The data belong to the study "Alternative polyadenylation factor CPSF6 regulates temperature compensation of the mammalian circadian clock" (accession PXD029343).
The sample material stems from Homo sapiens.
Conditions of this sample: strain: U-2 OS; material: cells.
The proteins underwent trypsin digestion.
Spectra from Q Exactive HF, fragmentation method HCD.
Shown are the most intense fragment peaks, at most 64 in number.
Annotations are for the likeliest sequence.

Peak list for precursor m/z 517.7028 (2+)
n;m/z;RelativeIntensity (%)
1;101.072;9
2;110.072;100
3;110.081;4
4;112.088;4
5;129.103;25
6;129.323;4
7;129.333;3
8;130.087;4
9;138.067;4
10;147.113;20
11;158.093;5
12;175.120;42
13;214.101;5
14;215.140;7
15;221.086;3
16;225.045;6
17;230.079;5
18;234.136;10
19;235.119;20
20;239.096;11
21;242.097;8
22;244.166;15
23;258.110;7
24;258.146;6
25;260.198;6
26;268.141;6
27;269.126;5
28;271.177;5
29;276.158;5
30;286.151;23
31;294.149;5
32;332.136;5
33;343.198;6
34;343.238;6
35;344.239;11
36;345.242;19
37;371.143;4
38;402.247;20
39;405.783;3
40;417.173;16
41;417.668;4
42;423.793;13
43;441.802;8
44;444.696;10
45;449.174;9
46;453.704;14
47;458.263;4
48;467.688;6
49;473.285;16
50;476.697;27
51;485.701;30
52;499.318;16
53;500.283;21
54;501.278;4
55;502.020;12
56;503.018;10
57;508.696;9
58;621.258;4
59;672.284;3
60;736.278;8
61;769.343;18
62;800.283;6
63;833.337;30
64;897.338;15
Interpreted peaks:
147.113: y1+
294.149: y2+
800.283: y6+
897.338: y7+
449.174: y7++
235.119: b2+
129.103: y1-H2O+
130.087: y1-NH3+
621.258: y5-CH4SO+
833.337: y7-CH4SO+
417.173: y7-CH4SO++
332.136: b3-H2O+
485.701: precursor-CH4SO++
508.696: precursor-H2O++
110.072: immonium H
Best candidate: HPDDEM[Oxidation]M[Oxidation]K
Estimated confidence: 0.99
Modified residues: oxidation on M6 and oxidation on M7
Explained intensity: 39%
Cleavages seen: 4 of 7
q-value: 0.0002
From protein: Cartilage-associated protein (CRTAP, O75718)
Protein's organism: Homo sapiens
Neutral mass: 1033.391 Da